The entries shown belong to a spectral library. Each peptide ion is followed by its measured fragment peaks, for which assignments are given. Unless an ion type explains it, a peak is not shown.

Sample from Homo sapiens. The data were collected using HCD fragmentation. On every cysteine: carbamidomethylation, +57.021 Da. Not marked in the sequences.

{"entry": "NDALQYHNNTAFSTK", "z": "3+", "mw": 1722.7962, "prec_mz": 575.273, "mzs": [129.10, 147.11, 202.08, 212.07, 213.05, 230.08, 242.15, 248.16, 283.10, 284.09, 301.11, 335.19, 482.26, 510.25, 553.30, 591.78, 646.80, 647.30, 654.34, 655.81, 656.31, 712.35, 747.87, 748.37, 768.39, 805.38, 882.43, 1019.49, 1182.56], "intensities": [163, 127, 337, 170, 181, 1000, 152, 135, 91, 196, 772, 251, 241, 145, 218, 267, 236, 438, 115, 118, 133, 541, 654, 672, 105, 159, 345, 222, 131], "annotation": ["y1-18", "y1", "a2", "b2-18", "b2-17", "b2", "int LQ", "y2", "b3-18", "b3-17", "b3", "y3", "y4", "y9^2+", "y5", "y10^2+", "y11-18^2+", "y11-17^2+", "y6", "y11^2+", "y11^2+ 13C", "y12^2+", "y13^2+", "y13^2+ 13C", "y7", "y14^2+", "y8", "y9", "y10"]}
Estimated confidence: 0.99

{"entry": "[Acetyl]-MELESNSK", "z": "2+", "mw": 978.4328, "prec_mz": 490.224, "mzs": [129.10, 130.09, 146.06, 147.11, 174.06, 215.14, 216.13, 225.12, 234.14, 243.13, 303.10, 331.16, 348.19, 388.19, 416.18, 417.21, 418.19, 435.22, 546.25, 564.26, 659.33, 660.33, 677.35, 788.38, 806.39], "intensities": [71, 28, 598, 63, 816, 108, 44, 252, 212, 76, 532, 58, 164, 48, 93, 51, 103, 954, 356, 1000, 39, 46, 817, 202, 487], "annotation": ["y1-18", "y1-17", "a1", "y1", "b1", "int EL-28", "y2-18", "int EL-18", "y2", "int EL", "b2", "y3-17", "y3", "a3", "b3", "y4-18", "y4-17", "y4", "y5-18", "y5", "y6-18", "y6-17", "y6", "y7-18", "y7"]}
Estimated confidence: 0.99

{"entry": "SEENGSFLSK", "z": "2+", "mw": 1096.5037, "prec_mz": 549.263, "mzs": [129.10, 130.09, 147.11, 189.09, 217.08, 234.15, 347.23, 494.30, 638.35, 752.40, 863.43, 864.42, 881.44], "intensities": [254, 150, 302, 1000, 799, 456, 268, 156, 396, 488, 240, 184, 784], "annotation": ["y1-18", "y1-17", "y1", "a2", "b2", "y2", "y3", "y4", "y6", "y7", "y8-18", "y8-17", "y8"]}
Estimated confidence: 0.99